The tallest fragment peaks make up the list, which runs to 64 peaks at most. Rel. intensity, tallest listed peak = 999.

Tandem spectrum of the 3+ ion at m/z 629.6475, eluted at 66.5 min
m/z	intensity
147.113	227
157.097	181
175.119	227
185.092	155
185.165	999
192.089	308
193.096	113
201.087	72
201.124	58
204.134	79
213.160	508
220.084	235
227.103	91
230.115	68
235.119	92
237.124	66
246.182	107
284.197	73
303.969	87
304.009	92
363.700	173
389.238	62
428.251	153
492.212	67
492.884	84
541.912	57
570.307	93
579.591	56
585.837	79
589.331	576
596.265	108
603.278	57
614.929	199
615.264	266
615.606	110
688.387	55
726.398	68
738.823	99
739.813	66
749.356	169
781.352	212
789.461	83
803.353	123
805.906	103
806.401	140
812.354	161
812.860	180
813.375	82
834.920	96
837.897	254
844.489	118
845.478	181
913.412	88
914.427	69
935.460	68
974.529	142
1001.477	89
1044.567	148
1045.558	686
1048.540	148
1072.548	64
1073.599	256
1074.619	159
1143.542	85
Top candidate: IVIGM[+15.9949]DVAASEFYRDGK
P(correct): 90%
Molecular formula: C83H131N21O27S
Precursor mass error: -2.0 ppm
Matched intensity: 26%
Backbone bonds with an ion: 6 of 16
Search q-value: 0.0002
Species: Bos taurus
Stretches of unproven order: I1-V2, G4-V7, S10-D15
Annotated peaks: y1 (147.113); y2 (204.134); y8 (1001.477); y10 (1143.542); y14++ (781.352); y15++ (837.897); b2 (213.160); y14-CH4SO++ (749.356); a2 (185.165); int. AAS (230.115)

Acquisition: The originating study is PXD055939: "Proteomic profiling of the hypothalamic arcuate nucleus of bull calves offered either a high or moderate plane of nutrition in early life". The sample was taken from Bos taurus. Conditions of this sample: material: hypothalamic arcuate nucleus. Proteins were subjected to digestion with trypsin. Setup: Q Exactive HF, HCD.